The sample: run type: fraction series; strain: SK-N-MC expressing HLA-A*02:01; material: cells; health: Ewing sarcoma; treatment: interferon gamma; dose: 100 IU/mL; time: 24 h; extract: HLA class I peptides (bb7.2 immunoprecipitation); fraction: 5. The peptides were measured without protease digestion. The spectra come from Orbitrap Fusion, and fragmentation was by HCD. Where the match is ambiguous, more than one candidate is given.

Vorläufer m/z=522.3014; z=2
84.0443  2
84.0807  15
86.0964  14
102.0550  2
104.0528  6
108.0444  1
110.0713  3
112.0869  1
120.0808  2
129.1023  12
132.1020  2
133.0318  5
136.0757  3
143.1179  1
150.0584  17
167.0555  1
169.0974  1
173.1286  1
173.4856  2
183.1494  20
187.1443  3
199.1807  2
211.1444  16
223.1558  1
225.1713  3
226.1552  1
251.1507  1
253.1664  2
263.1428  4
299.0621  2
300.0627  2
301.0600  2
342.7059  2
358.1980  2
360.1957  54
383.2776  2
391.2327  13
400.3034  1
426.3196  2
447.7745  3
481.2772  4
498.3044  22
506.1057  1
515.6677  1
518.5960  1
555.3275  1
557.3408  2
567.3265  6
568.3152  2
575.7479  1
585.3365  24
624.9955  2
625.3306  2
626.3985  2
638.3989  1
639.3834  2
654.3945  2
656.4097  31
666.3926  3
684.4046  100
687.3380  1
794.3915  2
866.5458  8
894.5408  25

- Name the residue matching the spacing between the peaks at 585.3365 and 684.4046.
  Gap 99.0681: valine (V), residue mass 99.0684.

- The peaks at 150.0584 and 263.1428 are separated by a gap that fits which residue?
  A gap of 113.0844 fits leucine or isoleucine (L/I), residue mass 113.0841.

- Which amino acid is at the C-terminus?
  M = methionine.

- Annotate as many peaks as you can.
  {"150.0584": "y1", "263.1428": "y2", "360.1957": "y3", "383.2776": "b3", "498.3044": "b4", "585.3365": "b5", "684.4046": "b6", "342.7059": "b6²⁺", "391.2327": "b7²⁺", "894.5408": "b8", "447.7745": "b8²⁺", "253.1664": "b2-NH3", "481.2772": "b4-NH3", "567.3265": "b5-H2O", "568.3152": "b5-NH3", "666.3926": "b6-H2O", "557.3408": "a5", "656.4097": "a6", "866.5458": "a8", "183.1494": "int(PL-CO)", "211.1444": "int(PL)", "86.0964": "L/I immonium", "104.0528": "M immonium", "112.0869": "R-NH3 immonium"}

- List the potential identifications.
  RLIDSVPLM (prob. 0.99)

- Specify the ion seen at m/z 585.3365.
  m/z 585.3365, ion b5, the first 5 residues (RLIDS), charge 1+.

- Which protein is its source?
  E3 ubiquitin-protein ligase UBR4 (UBR4, Q5T4S7), residues 523 to 531.

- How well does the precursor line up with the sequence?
  +3.6 ppm, based on a calculated m/z of 522.2995.